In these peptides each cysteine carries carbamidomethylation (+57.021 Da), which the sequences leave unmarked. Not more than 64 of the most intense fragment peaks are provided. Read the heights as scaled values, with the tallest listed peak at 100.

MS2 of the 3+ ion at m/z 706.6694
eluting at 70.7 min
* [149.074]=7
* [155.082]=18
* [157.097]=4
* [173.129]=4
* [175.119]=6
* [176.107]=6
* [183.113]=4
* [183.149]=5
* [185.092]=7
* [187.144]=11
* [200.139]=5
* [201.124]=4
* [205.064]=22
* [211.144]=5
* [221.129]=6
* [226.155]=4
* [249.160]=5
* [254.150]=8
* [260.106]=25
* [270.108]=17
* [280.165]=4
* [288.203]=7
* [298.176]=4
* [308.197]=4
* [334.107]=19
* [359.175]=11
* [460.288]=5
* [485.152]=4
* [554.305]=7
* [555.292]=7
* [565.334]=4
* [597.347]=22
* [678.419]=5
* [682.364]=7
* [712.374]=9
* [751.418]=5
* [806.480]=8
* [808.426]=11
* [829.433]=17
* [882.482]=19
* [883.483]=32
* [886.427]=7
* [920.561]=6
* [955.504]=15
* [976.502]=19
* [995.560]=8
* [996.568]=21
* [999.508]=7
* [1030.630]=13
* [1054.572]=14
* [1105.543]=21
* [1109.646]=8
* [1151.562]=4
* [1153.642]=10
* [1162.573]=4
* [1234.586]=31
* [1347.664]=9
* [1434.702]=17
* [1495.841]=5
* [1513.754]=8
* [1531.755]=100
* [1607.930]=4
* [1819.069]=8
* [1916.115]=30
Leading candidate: M(+15.99)GEPGVPSIEEFFQHELR (prob. 0.99)
Matched intensity: 42% | Bond coverage: 13 of 17 | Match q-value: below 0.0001 | From protein: Aminopeptidase P family protein (FUT82_13130, A0A0B7GR24) | Residues the ladder does not order: M1-G2, P4-V6, H15-E16
What each peak is:
1531.755 y12
1234.586 y9
205.064 b2
1105.543 y8
334.107 b3
976.502 y7
1434.702 y11
829.433 y6
270.108 b3-64
1347.664 y10
1513.754 y12-18
254.150 internal PGV
682.364 y5
288.203 y2
554.305 y4
175.119 y1
Further peaks fit a co-eluting peptide: ISPPLIGSIQILGIDHAITR (3+, m/z 705.42): b2 201.124, b3 298.176, y4 460.288, y5 597.347, b7 678.419, y6 712.374, y8 882.482, y9 995.560

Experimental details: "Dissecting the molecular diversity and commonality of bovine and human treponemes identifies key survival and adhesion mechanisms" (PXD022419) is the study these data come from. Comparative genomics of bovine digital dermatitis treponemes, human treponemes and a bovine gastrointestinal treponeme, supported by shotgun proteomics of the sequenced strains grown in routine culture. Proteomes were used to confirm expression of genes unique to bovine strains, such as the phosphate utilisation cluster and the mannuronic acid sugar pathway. The enzyme used for digestion was trypsin. The instrument used was Q Exactive.